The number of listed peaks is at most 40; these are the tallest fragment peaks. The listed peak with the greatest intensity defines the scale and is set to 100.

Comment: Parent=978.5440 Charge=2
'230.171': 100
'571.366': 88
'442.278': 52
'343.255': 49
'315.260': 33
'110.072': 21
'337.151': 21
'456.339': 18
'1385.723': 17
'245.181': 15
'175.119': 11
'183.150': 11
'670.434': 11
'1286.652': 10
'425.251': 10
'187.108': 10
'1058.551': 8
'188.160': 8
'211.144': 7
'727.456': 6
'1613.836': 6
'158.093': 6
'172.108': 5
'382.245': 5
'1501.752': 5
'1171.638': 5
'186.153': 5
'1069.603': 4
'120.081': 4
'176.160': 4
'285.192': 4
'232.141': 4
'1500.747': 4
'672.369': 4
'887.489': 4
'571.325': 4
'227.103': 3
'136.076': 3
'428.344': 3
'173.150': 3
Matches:
- [+229.1629]-ILDVGC[+57.0215]GGGLLTEPLGR (99%)
Monoisotopic mass: 1955.0713 Da; Mass error: +1.1 ppm; Share of listed intensity explained: 82%; Backbone bonds with an ion: 13 of 16; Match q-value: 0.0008; From protein: Ubiquinone biosynthesis O-methyltransferase, mitochondrial (Coq3, Q8BMS4); Position in protein: 151-167; Stretches of unproven order: P14-L15
Annotated peaks:
intact tag: 230.17
b_3: 571.37
y_4: 442.28
b_1: 343.26
a_1: 315.26
b_2: 456.34
y_14: 1385.72
y_1: 175.12
internal-PL-28: 183.15
b_4: 670.43
y_13: 1286.65
y_4-17: 425.25
b_9: 1058.55
internal-PL: 211.14
b_5: 727.46
y_16: 1613.84
y_1-17: 158.09
y_15 13C: 1501.75
b_10: 1171.64
y_11: 1069.60
y_2: 232.14
y_15: 1500.75
y_6: 672.37
b_6: 887.49
y_5: 571.33
internal-EP: 227.10
a_2: 428.34

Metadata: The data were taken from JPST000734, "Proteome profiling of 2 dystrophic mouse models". The origin of the sample is Mus musculus. The sample: strain: C57BL/6 background; material: tibialis anterior muscle; health: mixed: healthy and Duchenne muscular dystrophy models; multiplexed genotypes: wild type, mdx, mdx52 (3 mice each); fraction: IEF fraction 36. Enzymatic digestion was performed using trypsin. Acquisition details: instrument Q Exactive, fragmentation HCD.